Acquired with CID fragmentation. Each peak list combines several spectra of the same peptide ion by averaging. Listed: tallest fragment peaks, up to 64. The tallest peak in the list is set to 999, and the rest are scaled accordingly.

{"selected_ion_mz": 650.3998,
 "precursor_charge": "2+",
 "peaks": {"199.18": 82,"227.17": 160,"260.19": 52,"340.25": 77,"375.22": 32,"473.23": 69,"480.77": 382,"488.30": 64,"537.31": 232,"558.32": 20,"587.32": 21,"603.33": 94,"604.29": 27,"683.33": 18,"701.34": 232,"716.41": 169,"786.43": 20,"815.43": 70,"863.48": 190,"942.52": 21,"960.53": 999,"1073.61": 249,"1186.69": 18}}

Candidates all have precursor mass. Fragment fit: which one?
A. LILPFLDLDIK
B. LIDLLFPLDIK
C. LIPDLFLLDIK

Chosen: A (LILPFLDLDIK). In terms of matched b and y ions, the counts are 13 for A, 7 for B and 7 for C.

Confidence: near certain
Interpreted peaks:
| m/z | ion |
|---|---|
| 199.18 | a(2)+ |
| 227.17 | b(2)+ |
| 260.19 | y(2)+ |
| 340.25 | b(3)+ |
| 375.22 | y(3)+ |
| 473.23 | internal-PFLD |
| 480.77 | y(8)++ |
| 488.30 | y(4)+ |
| 537.31 | y(9)++ |
| 603.33 | y(5)+ |
| 701.34 | internal-PFLDLD |
| 716.41 | y(6)+ |
| 863.48 | y(7)+ |
| 942.52 | y(8)-H2O+ |
| 960.53 | y(8)+ |
| 1073.61 | y(9)+ |
| 1186.69 | y(10)+ |